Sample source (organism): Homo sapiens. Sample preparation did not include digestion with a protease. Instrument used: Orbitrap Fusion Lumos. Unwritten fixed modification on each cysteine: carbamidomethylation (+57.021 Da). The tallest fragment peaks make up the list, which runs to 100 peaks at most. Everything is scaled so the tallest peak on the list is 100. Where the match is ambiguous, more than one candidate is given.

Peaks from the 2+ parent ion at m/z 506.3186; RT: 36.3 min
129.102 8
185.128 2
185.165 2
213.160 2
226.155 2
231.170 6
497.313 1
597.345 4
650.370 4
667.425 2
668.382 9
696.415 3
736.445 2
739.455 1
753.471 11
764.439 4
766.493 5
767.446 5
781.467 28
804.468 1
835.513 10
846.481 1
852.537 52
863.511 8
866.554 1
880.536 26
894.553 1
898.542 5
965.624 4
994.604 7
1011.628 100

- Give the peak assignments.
  231.170 → y2 +VL
597.345 → b5
668.382 → b6 +A
781.467 → b7 +L
880.536 → b8 +V
213.160 → y2-H2O
650.370 → b6-H2O
764.439 → b7-NH3
863.511 → b8-NH3
753.471 → a7
852.537 → a8
497.313 → precursor-H2O 2+
1011.628 → precursor
667.425 → internal-PRTKAL

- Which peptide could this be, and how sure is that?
  #1 NPRTKALVL, 99%

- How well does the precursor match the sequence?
  The m/z calculates to 506.3191, so the error is -1.0 ppm.

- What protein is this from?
  Formin-like protein 3 (FMNL3, Q8IVF7), residues 262 to 270 (not unique: other genes encoding it, 2).

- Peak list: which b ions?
  b5, b6, b7 and b8.

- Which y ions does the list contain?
  y2.